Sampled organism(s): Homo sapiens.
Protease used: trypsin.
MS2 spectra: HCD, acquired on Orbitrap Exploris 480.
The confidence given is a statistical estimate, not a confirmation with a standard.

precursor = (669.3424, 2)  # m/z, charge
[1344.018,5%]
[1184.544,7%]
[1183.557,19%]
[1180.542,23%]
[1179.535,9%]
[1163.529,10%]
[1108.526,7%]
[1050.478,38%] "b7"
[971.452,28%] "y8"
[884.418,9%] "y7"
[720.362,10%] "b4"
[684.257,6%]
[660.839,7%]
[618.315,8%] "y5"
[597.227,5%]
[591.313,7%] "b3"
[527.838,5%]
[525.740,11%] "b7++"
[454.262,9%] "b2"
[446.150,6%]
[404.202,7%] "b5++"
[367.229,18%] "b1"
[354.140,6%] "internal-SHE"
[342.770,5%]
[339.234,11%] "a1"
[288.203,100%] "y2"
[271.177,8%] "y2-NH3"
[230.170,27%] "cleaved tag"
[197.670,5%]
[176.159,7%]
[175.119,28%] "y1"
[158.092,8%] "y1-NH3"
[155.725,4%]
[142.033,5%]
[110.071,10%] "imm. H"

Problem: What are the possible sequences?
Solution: {"[TMT6plex]-HSHESQDLR": 0.99}

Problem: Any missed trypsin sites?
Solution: Zero.

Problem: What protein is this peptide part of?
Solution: Histidine-rich glycoprotein (HRG, P04196), residues 112 to 120.

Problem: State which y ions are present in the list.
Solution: y1, y2, y5, y7 and y8.